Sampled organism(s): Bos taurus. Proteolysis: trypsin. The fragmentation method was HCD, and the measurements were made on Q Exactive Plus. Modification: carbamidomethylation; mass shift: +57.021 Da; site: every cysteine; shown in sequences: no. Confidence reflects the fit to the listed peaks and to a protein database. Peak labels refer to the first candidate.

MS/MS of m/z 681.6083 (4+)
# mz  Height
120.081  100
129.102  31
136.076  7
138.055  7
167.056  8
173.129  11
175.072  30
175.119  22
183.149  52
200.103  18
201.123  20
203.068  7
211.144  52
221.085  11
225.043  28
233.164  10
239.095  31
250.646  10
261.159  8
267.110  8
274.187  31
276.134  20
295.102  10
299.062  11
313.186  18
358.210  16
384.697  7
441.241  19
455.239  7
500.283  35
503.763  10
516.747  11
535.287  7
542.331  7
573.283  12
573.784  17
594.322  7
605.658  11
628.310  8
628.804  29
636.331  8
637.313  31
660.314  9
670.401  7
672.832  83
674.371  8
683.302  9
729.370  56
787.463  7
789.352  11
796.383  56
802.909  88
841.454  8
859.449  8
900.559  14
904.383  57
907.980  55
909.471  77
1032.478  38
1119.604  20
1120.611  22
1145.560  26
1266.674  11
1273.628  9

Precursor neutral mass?
Evaluating 4 × (m/z − 1.00728) gives 2722.404 Da.

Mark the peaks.
175.119 (y1), 274.187 (y2), 500.283 (y4), 250.646 (y4++), 660.314 (y5), 789.352 (y6), 904.383 (y7), 1032.478 (y8), 516.747 (y8++), 1145.560 (y9), 573.283 (y9++), 1273.628 (y10), 637.313 (y10++), 672.832 (y11++), 729.370 (y12++), 802.909 (y13++), 859.449 (y14++), 907.980 (y15++), 605.658 (y15+++), 203.068 (b2), 683.302 (b6), 796.383 (b7), 909.471 (b8), 455.239 (b8++), 503.763 (b9++), 1119.604 (b10), 1266.674 (b11), 628.310 (y10-H2O++), 628.804 (y10-NH3++), 175.072 (a2), 183.149 (int LP-CO), 200.103 (int AQ), 211.144 (int LP), 233.164 (int LF-CO), 261.159 (int LF), 267.110 (int EH), 313.186 (int LAQ), 358.210 (int PLF), 542.331 (int PLFLA), 120.081 (F immonium), 1120.611 (b10 M+1)

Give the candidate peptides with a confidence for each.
{"DSTIEHLLPLFLAQLKDECPEVR": "99%"}

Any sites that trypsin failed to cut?
1, C-terminal to K16.

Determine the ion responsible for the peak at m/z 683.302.
Peak at m/z 683.302, assigned b6: the first 6 residues (DSTIEH), charge 1+.

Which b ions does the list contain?
b2, b6, b7, b8, b9, b10 and b11.

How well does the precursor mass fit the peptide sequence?
The computed m/z is 681.6073; the error is therefore +1.5 ppm.